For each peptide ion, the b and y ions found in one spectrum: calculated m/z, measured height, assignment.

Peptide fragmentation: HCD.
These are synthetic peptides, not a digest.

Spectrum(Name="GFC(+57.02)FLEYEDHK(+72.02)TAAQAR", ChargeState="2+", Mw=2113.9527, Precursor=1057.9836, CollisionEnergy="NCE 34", mz=[175.12,205.10,246.16,365.13,374.21,445.25,477.76,512.20,516.29,535.27,599.79,617.34,681.33,745.85,802.39,817.45,875.92,954.51,1069.54,1198.58,1361.64,1490.69,1603.77,1750.84], relInt=[20,14,9,27,10,22,6,2,24,3,3,54,16,5,10,48,13,100,49,59,87,65,33,15], assignment=["y1","b2","y2","b3","y3","y4","y8++","b4","y5","y9++","y10++","y6","y11++","y12++","y13++","y7","y14++","y8","y9","y10","y11","y12","y13","y14"])

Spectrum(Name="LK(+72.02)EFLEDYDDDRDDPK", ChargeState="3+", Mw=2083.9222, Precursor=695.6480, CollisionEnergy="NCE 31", mz=[147.11,244.17,314.21,359.19,373.18,443.25,474.24,569.74,590.32,613.28,627.25,630.32,691.77,703.40,728.31,745.35,748.31,806.36,821.85,832.45,860.37,886.37,921.39,975.40,986.43,1138.46,1225.56,1382.53], relInt=[18,100,27,2,2,11,1,1,5,1,2,1,1,2,1,5,1,1,2,1,2,5,1,1,1,1,1,1], assignment=["y1","y2","b2","y3","y6++","b3","b7++","y9++","b4","b9++","y10++","y5","y11++","b5","b11++","y6","y12++","b12++","y13++","b6","y7","y14++","b14++","y8","y15++","y9","b9","y11"])

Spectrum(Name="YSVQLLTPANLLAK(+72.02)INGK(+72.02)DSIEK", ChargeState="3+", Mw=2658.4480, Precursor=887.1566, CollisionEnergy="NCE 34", mz=[147.11,251.10,276.16,350.17,389.24,476.27,478.23,591.30,591.31,704.40,791.41,805.45,848.44,928.01,962.48,1075.56,1087.58,1200.66,1275.68,1346.72,1384.78,1459.80], relInt=[17,8,19,4,4,24,14,28,28,19,9,11,40,5,100,71,15,16,30,50,9,18], assignment=["y1","b2","y2","b3","y3","y4","b4","y5","b5","b6","y6","b7","y7","y16++","y8","y9","b10","b11","y10","y11","b13","y12"])

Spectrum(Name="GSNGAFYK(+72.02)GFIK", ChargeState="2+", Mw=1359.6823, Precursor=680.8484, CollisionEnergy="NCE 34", mz=[145.06,147.11,259.10,260.20,414.24,464.29,664.40,827.47,974.53,1045.57,1102.59], relInt=[22,100,13,30,19,42,24,79,45,17,17], assignment=["b2","y1","b3","y2","y6++","y4","y5","y6","y7","y8","y9"])

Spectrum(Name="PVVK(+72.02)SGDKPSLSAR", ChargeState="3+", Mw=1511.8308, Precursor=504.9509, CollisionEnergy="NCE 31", mz=[175.12,197.13,246.16,248.66,267.16,296.20,315.68,333.19,378.20,379.73,446.27,465.75,496.31,509.27,533.30,583.34,609.33,630.36,640.37,658.86,755.39,758.45,873.48,883.49,930.50,1017.53], relInt=[31,100,12,2,1,19,25,14,1,8,18,2,6,17,17,2,9,59,1,6,6,6,2,2,4,7], assignment=["y1","b2","y2","b4++","y5++","b3","y6++","y3","b7++","y7++","y4","y9++","b4","y10++","y5","b5","y11++","y6","b6","y12++","b7","y7","y8","b8","y9","y10"])

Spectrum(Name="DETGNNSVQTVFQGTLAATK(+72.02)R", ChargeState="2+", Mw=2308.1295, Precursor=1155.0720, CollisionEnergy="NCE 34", mz=[175.12,245.08,346.12,375.24,476.28,517.19,547.32,618.36,631.23,718.26,731.44,832.49,889.51,1017.57,1164.64,1263.71,1364.75,1492.81,1591.88,1678.91,1792.96], relInt=[26,8,3,10,12,4,27,23,7,10,14,8,48,32,100,35,40,50,12,11,4], assignment=["y1","b2","b3","y2","y3","b5","y4","y5","b6","b7","y6","y7","y8","y9","y10","y11","y12","y13","y14","y15","y16"])

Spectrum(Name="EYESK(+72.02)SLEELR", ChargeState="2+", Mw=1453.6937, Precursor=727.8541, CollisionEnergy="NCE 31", mz=[175.12,288.20,293.11,355.16,417.25,422.16,455.21,473.76,509.19,517.28,546.29,659.37,663.33,746.40,796.34,946.52,1033.55,1038.46,1162.59,1325.66], relInt=[30,24,25,1,17,5,1,3,1,7,25,25,4,100,1,24,45,1,24,1], assignment=["y1","y2","b2","b5++","y3","b3","b7++","y7++","b4","y8++","y4","y5","y10++","y6","b6","y7","y8","b8","y9","y10"])

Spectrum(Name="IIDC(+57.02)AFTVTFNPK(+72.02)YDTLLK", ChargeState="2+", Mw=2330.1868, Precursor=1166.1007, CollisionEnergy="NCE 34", mz=[147.11,227.18,260.20,342.20,373.28,474.33,573.27,589.36,752.42,952.53,1049.59,1163.63,1310.70,1411.75,1510.82,1611.86,1758.93], relInt=[14,30,20,32,7,29,4,28,34,4,100,36,25,61,24,28,13], assignment=["y1","b2","y2","b3","y3","y4","b5","y5","y6","y7","y8","y9","y10","y11","y12","y13","y14"])

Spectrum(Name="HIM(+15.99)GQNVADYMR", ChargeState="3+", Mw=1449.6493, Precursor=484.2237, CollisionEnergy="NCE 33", mz=[175.12,199.60,228.11,251.15,292.14,306.16,349.16,398.19,398.69,455.21,469.22,583.27,584.25,655.29,697.31,754.36,796.38,868.40,982.44], relInt=[20,4,1,16,11,7,7,13,4,12,62,23,53,100,59,5,3,6,1], assignment=["y1","b3++","b4++","b2","b5++","y2","b6++","b3","b7++","b4","y3","b5","y4","y5","b6","y6","b7","y7","b9"])